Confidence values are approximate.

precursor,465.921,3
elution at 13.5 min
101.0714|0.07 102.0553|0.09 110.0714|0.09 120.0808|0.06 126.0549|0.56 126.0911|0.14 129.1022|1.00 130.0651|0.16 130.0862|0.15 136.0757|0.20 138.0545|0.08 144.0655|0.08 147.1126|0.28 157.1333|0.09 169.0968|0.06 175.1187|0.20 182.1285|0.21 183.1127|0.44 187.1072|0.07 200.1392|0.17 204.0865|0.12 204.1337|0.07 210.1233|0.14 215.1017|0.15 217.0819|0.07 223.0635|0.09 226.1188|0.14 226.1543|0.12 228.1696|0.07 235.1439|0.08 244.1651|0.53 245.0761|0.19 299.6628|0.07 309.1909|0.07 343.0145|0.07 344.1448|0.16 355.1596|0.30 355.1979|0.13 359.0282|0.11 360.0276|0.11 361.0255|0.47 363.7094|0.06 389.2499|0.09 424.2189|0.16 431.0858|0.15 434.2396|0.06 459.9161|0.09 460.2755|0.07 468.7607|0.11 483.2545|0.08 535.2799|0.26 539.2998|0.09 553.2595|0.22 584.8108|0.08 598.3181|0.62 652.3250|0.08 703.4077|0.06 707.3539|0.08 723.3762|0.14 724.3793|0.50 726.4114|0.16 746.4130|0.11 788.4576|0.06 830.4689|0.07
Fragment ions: 147.1126 is y1; 244.1651 is y2; 187.1072 is y3^2; 598.3181 is y5; 299.6628 is y5^2; 726.4114 is y6; 363.7094 is y6^2; 535.2799 is y9^2; 584.8108 is y10^2; 129.1022 is y1-H2O; 130.0862 is y1-NH3; 226.1543 is y2-H2O; 355.1979 is y3-H2O; 483.2545 is y4-H2O; 468.7607 is y8-H2O^2; 210.1233 is b2-H2O; 309.1909 is b3-H2O; 424.2189 is b4-H2O; 553.2595 is b5-H2O; 652.3250 is b6-H2O; 101.0714 is a1; 200.1392 is a2; 459.9161 is precursor-H2O^3; 344.1448 is internal VDE; 355.1596 is internal PQE; 102.0553 is immonium E
First choice: QVVDEVKPQEPK
Assignment confidence: high, 99%
Other possibilities: none found
Modified residues: none
Molecular formula: C61H102N16O21
Monoisotopic mass: 1394.7405 Da
Explained intensity: 49%
Measured neutral mass: 1394.741 Da

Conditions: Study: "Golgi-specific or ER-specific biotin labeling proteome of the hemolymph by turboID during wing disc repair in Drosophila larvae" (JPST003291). organism=Drosophila melanogaster. Peptides were generated by digestion with trypsin. Spectra were recorded on Q Exactive using HCD fragmentation.